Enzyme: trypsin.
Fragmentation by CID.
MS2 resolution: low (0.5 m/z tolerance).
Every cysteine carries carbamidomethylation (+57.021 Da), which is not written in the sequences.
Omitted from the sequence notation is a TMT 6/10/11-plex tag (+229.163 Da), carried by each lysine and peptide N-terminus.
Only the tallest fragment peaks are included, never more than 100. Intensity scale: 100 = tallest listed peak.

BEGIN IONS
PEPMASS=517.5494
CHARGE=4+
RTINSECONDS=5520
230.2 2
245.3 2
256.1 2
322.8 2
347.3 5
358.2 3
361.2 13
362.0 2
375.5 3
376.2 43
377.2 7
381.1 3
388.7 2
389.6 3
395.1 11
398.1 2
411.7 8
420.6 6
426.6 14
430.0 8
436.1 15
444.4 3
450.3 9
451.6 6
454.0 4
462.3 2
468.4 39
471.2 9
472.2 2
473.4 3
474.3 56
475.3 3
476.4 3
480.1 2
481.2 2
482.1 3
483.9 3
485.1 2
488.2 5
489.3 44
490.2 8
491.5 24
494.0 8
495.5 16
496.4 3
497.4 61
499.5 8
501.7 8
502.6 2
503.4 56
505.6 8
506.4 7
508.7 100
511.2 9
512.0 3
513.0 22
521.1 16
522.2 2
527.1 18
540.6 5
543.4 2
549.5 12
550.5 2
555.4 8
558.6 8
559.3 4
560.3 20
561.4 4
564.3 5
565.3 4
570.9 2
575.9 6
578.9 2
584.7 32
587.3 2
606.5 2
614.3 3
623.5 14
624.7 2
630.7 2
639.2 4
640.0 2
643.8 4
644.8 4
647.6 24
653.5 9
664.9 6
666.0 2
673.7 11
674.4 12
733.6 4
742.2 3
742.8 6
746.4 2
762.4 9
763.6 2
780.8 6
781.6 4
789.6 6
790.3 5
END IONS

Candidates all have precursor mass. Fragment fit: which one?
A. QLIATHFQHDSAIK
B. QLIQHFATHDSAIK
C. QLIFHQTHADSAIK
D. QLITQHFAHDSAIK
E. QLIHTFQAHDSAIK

QLIHTFQAHDSAIK, labeled E. In terms of matched b and y ions, the counts are 21 for A, 20 for B, 20 for C, 22 for D and 26 for E.

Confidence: almost certain, 99%
Peak labels: y1 at 376.2; y2 at 489.3; y3 at 560.3; y5 at 762.4; y6++ at 450.3; y9++ at 623.5; y10++ at 673.7; y11+++ at 495.5; b7++ at 549.5; b8++ at 584.7; b9++ at 653.5; b9+++ at 436.1; b10+++ at 474.3; b11+++ at 503.4; b4++ or y8-H2O+++ at 361.2; b2 or y2-H2O at 471.2; parent-H2O++++ at 513.0; y1 iso1 at 377.2; y2 iso1 at 490.2; y3 iso1 at 561.4; y5 iso1 at 763.6